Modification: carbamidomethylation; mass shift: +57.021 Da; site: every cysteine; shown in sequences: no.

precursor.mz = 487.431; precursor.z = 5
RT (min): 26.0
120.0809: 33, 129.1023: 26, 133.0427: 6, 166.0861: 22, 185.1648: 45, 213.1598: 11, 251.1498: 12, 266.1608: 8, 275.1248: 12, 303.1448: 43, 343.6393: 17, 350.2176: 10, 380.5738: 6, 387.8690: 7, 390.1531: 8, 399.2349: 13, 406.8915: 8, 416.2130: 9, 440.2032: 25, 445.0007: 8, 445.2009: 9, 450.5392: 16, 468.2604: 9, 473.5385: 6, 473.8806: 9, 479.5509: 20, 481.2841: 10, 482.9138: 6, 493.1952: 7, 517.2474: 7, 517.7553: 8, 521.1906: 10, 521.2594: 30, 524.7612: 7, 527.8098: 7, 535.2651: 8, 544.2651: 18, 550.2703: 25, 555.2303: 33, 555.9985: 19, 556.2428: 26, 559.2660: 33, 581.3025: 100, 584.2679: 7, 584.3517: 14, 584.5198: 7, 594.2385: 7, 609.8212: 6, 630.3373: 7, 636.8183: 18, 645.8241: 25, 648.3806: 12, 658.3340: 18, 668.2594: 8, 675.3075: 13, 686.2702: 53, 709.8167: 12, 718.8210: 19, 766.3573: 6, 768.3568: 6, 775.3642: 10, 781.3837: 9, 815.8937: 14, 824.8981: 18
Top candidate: VLHKSKSEEAHAEDSVMDHHF (almost certain, 99%)
Calculated mass: 2432.1179 Da
Bond coverage: 11 of 20
From protein: SERPINE1 mRNA-binding protein 1 (SERBP1, Q8NC51)
Taxon: Homo sapiens
Neutral mass: 2432.119 Da
Order taken from the database: V1-L2, K4-H11, A12-E13
Ions assigned:
- y5+, 686.2702
- a2+, 185.1648
- y2+, 303.1448
- y4+, 555.2303
- F immonium, 120.0809
- b14+++, 521.2594
- y3+, 440.2032
- b15+++, 550.2703
- y1+, 166.0861
- b15++, 824.8981
- y5++, 343.6393
- b15-H2O++, 815.8937
- b2+, 213.1598
- b3+, 350.2176
- internal-HKSK, 481.2841
- internal-MDHH, 521.1906
- y19^5 isotope, 445.2009
- b14++, 781.3837
- y5-H2O+, 668.2594
- internal-DHH, 390.1531
- y19^5, 445.0007
- y10++, 594.2385
- b13+++, 482.9138

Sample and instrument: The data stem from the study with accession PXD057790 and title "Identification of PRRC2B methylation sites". Sample source (organism): Homo sapiens. The digest was prepared with chymotrypsin. MS2 spectra: HCD, acquired on Q Exactive.